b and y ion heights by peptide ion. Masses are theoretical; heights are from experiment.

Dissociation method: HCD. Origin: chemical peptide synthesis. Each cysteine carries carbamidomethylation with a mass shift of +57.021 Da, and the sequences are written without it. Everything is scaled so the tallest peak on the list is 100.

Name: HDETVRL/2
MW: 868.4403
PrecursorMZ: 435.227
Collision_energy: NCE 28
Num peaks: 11
132.102 5 y1
253.093 33 b2
288.203 1 y2
369.680 8 b6(2+)
382.136 4 b3
387.271 3 y3
483.183 4 b4
488.319 11 y4
582.252 2 b5
617.362 46 y5
732.389 100 y6

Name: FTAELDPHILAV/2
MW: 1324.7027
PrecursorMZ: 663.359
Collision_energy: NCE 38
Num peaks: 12
118.086 20 y1
189.123 33 y2
249.123 76 b2
320.160 9 b3
415.292 4 y4
449.203 16 b4
552.350 24 y5
649.403 100 y6
911.426 9 b8
1006.557 7 y9
1024.510 2 b9
1077.594 11 y10

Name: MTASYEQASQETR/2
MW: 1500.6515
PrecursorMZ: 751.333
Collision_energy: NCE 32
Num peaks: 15
175.119 17 y1
233.095 32 b2
276.167 22 y2
304.133 13 b3
391.165 10 b4
405.209 8 y3
533.268 12 y4
620.300 51 y5
691.337 64 y6
819.396 75 y7
948.438 100 y8
1111.501 58 y9
1198.533 65 y10
1269.571 54 y11
1370.618 14 y12

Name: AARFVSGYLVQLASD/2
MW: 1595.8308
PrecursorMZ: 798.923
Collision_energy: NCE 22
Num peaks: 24
134.045 1 y1
221.077 19 y2
292.114 14 y3
299.183 3 b3
405.198 20 y4
426.722 1 b8(2+)
446.251 1 b4
483.264 12 b9(2+)
532.798 30 b10(2+)
533.257 31 y5
545.319 14 b5
596.827 78 b11(2+)
632.352 19 b6
653.369 100 b12(2+)
688.888 68 b13(2+)
732.404 24 b14(2+)
745.409 6 y7
852.436 15 b8
965.520 26 b9
1052.526 4 y10
1064.589 47 b10
1192.647 31 b11
1305.731 12 b12
1376.769 4 b13